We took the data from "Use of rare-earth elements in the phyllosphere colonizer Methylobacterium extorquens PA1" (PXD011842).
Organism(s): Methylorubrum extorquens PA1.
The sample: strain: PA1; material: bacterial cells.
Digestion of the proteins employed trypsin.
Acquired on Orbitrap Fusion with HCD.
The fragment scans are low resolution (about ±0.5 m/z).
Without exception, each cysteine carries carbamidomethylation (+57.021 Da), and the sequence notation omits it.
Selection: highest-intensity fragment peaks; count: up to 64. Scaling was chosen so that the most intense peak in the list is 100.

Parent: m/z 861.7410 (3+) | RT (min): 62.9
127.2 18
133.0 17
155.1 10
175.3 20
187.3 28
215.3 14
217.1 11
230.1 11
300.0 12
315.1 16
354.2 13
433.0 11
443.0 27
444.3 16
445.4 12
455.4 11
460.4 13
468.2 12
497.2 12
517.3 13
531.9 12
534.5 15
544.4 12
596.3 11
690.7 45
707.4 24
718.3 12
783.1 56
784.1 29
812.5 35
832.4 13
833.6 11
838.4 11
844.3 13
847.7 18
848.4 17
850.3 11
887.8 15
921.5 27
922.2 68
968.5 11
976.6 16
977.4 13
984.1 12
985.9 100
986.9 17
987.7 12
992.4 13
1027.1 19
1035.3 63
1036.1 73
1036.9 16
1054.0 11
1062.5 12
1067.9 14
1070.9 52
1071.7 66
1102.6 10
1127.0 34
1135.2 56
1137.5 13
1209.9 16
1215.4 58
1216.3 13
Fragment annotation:
y1+: 175.3
y7++: 460.4
y14++: 848.4
y15++: 921.5
y16++: 985.9
y17++: 1035.3
y19++: 1135.2
y20++: 1215.4
b2+: 155.1
b3+: 315.1
b4+: 443.0
b20++: 1127.0
y9-NH3+: 1102.6
b5-NH3+: 497.2
b6-NH3+: 596.3
a2+: 127.2
y11++ or y17+++: 690.7
b14++ or y13++: 783.1
y18++ or b19++: 1070.9
Proposed sequence: GPCQAVEFEGQ[Deamidated]PYTVCTVDLRR
Match probability: 75%